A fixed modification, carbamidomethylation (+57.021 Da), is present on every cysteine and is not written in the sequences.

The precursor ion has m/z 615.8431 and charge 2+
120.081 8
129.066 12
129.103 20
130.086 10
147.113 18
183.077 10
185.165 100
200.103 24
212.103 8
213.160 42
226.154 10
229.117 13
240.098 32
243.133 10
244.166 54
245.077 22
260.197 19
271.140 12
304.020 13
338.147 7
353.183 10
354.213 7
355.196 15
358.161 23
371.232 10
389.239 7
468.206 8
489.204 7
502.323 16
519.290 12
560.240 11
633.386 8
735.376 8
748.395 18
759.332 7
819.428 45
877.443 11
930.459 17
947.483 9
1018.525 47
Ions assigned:
- y1 +K, 147.113
- y2 +I, 260.197
- y3 +E, 389.239
- y4 +L, 502.323
- y6 +MD, 748.395
- y7 +A, 819.428
- y8 +Q, 947.483
- y9 +A, 1018.525
- b2 +LV, 213.160
- y1-H2O, 129.103
- y1-NH3, 130.086
- y3-H2O, 371.232
- y8-NH3, 930.459
- a2, 185.165
- internal AQ, 200.103
- internal DL, 229.117
- internal LE, 243.133
- internal AQA, 271.140
- internal DLE, 358.161
- internal MDLE, 489.204
Proposed peptides:
#1 LVAQAMDLEIK	99%
Elemental formula: C54H95N13O17S | Mass error: +2.2 ppm | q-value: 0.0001 | Protein match: Polyamine aminopropyltransferase (speE, A0AAI8MMQ6) | Species: Helicobacter cinaedi | Neutral mass: 1229.672 Da | Order taken from the database: L1-V2, M6-D7

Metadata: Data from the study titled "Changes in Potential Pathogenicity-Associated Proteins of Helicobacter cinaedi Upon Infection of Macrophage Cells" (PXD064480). Biological source: Helicobacter cinaedi CCUG 18818 = ATCC BAA-847. The sample: strain: ATCC BAA-847. The enzyme used for digestion was trypsin. Run on Q Exactive HF.